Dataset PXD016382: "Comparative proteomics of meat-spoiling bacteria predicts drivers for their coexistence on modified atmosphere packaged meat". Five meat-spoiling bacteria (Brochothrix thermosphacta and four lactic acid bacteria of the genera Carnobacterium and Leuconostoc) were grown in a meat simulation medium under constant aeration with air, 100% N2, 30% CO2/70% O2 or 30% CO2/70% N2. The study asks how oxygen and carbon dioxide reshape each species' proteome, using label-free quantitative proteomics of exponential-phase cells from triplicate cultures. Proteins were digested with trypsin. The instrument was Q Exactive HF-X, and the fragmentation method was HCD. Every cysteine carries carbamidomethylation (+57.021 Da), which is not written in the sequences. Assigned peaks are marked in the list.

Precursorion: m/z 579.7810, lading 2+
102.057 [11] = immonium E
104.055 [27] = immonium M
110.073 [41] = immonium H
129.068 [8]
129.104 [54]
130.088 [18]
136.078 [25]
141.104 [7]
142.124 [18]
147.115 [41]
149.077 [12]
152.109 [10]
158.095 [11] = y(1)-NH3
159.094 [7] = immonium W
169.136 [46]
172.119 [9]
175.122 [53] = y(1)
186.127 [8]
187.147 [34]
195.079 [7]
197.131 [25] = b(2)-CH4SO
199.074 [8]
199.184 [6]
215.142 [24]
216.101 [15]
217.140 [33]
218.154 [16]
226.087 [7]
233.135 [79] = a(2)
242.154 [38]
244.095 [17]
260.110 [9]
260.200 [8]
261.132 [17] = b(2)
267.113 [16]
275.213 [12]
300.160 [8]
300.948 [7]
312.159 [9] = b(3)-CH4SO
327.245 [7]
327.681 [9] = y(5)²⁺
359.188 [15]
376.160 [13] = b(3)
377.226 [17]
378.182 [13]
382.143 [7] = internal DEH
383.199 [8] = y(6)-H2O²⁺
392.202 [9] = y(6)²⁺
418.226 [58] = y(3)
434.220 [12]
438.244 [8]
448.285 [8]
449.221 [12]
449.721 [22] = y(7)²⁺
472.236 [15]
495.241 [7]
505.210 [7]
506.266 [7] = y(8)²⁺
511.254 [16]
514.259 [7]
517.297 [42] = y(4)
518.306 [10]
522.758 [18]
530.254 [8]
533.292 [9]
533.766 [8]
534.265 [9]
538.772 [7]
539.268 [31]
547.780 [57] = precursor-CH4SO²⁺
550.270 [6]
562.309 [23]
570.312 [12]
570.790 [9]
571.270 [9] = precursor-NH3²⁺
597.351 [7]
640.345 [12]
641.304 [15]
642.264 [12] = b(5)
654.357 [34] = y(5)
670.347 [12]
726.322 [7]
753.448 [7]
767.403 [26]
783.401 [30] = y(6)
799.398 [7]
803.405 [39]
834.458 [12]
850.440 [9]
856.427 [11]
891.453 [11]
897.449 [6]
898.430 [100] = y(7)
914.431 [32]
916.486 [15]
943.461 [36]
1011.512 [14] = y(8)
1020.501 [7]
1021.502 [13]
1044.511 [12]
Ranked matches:
1) M(ox)IDEHVGWR: 99%
Formula: C50H75N15O15S; Bond coverage: 7 of 8; Species: Carnobacterium divergens; Residues the ladder does not order: G7-W8